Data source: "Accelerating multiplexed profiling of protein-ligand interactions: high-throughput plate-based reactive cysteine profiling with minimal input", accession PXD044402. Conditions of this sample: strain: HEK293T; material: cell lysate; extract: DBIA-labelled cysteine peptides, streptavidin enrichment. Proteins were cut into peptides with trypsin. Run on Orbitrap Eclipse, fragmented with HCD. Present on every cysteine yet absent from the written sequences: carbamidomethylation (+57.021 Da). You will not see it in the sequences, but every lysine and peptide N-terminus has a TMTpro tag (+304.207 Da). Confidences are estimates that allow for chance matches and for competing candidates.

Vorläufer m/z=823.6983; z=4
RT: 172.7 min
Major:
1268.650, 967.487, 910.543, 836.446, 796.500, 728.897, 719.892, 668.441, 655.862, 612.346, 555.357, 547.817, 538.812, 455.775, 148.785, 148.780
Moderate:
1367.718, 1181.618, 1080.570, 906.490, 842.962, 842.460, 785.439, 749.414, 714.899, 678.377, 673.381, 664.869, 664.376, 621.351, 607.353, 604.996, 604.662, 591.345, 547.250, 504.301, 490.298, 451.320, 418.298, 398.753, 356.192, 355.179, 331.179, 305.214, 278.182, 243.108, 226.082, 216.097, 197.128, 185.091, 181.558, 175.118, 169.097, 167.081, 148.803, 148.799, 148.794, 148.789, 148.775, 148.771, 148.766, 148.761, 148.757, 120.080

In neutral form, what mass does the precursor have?
The neutral mass is 3290.764 Da, from (m/z − 1.00728) × 4.

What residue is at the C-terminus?
The residue is arginine (R).

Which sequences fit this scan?
LHIQNPSFSQINQLVSTIMSASTTTLR, 0.99

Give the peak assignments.
967.487 y9
728.897 b10(2+)
455.775 b5(2+)
555.357 b2
910.543 b5
836.446 y8
1268.650 y12
719.892 b10-18(2+)
612.346 b8-18(2+)
655.862 b9-18(2+)
796.500 b4
538.812 b7-18(2+)
668.441 b3
547.817 b7(2+)
418.298 b1
749.414 y7
678.377 y6
664.869 b9(2+)
175.118 y1
243.108 int(QN)
1080.570 y10
785.439 b11(2+)
398.753 b4(2+)
1367.718 y13
621.351 b8(2+)
278.182 b2(2+)
120.080 imm. F
1181.618 y11
842.962 b12(2+) isotope
906.490 b13(2+)
842.460 b12(2+)
331.179 y6-17(2+)
356.192 int(IQN)
591.345 y5
185.091 int(PS)
216.097 int(SQ)
305.214 tag ion
490.298 y4
167.081 int(PS-18)
547.250 int(PSFSQ)
504.301 b6(2+)

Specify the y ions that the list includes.
y1, y4, y5, y6, y7, y8, y9, y10, y11, y12 and y13.

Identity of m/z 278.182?
You are looking at b2(2+) at m/z 278.182, which corresponds to the first 2 residues (LH), charge 2+.